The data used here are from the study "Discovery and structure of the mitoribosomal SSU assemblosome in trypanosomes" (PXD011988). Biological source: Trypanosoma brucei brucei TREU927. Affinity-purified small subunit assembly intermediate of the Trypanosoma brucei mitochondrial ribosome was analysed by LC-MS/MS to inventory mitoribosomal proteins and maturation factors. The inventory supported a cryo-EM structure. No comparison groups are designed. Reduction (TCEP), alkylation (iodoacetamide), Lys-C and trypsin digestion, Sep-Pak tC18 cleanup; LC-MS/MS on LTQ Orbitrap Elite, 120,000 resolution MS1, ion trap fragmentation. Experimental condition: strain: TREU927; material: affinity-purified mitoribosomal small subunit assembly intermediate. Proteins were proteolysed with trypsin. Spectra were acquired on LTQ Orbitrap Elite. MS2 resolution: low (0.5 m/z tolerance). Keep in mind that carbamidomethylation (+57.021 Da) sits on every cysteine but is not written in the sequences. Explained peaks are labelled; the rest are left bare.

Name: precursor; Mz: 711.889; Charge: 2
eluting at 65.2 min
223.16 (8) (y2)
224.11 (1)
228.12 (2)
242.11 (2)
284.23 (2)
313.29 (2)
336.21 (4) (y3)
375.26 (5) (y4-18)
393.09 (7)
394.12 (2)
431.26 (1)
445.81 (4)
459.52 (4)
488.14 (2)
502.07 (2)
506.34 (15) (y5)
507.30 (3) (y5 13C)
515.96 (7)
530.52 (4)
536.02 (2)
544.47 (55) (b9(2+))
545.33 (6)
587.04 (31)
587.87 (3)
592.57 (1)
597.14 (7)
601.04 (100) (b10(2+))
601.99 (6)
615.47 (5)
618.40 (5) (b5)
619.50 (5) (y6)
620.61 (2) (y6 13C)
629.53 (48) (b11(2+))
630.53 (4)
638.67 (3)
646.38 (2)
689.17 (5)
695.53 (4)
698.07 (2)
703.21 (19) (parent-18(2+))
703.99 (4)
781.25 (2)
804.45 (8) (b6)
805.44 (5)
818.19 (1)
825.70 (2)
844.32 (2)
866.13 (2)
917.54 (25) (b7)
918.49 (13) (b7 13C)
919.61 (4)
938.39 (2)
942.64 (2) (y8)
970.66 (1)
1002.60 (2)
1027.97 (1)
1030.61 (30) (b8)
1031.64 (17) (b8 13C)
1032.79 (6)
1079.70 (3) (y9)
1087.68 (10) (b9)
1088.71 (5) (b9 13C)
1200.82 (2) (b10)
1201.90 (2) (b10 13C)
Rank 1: MVLHHWLLGLGF
How sure: 99%
Molecular formula: C70H103N17O13S
Share of listed intensity explained: 71%
Cleavages seen: 9 of 11
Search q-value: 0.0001
Protein match: Uncharacterized protein (Tb05.27M3.100, Q57Z82)
Precursor neutral mass: 1421.763 Da